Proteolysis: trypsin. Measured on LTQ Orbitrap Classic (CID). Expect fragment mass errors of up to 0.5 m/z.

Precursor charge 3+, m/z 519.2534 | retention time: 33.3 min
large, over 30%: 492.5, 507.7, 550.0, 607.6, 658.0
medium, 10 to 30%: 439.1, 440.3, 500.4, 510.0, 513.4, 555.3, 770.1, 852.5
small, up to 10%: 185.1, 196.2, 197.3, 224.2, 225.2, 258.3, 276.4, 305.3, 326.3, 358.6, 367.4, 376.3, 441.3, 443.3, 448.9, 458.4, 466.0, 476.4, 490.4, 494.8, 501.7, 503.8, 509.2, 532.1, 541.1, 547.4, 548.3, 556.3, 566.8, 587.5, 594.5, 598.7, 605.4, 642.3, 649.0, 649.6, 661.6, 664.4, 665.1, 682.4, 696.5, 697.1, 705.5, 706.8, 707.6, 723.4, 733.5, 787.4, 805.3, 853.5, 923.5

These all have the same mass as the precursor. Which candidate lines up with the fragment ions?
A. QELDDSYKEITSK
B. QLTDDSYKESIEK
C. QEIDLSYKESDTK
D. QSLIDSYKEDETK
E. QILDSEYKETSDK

B, i.e. QLTDDSYKESIEK. How many b and y ions match? 6 for A, 13 for B, 5 for C, 3 for D and 5 for E.

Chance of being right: 99%
Annotation:
y11 2+	658.0
y9 2+	550.0
y8 2+	492.5
y10 2+	607.6
p-H2O 3+	513.4
b5-H2O	555.3
b4-H2O or y7-NH3 2+	440.3
y11 3+	439.1
y5	605.4
b7-H2O	805.3
y6 2+	367.4
y6	733.5
b6-H2O	642.3
b2-NH3	225.2